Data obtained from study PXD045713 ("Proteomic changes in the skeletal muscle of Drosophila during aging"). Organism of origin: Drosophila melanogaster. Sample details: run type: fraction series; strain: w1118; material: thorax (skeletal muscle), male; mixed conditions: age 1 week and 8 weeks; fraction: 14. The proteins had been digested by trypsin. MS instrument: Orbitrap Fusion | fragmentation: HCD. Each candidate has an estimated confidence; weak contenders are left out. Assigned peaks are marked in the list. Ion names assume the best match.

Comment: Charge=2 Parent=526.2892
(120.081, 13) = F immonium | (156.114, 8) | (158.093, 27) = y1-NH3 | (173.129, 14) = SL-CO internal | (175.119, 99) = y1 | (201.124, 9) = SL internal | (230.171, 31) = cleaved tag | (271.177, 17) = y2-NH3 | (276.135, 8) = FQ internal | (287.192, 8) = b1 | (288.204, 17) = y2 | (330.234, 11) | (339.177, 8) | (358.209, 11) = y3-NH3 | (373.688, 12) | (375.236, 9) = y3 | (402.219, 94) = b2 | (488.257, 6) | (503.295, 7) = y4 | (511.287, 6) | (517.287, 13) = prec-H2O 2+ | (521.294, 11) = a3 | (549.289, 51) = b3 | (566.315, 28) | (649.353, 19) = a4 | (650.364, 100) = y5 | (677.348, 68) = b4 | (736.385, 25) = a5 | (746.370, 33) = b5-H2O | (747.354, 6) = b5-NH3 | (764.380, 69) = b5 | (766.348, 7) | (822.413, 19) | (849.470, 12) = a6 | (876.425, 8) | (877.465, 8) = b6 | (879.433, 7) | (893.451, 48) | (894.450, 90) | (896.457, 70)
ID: [TMT6plex]-GDFQSLR
Confidence: firm
Not ruled out: nothing close
PTMs: a TMT 6/10/11-plex tag on the N-terminus
Chemical formula: C43[13C]4H75N12[15N]O14
Precursor error: -2.1 ppm
Matched intensity: 70%
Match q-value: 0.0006
Taxon: Drosophila melanogaster
Stretches of unproven order: none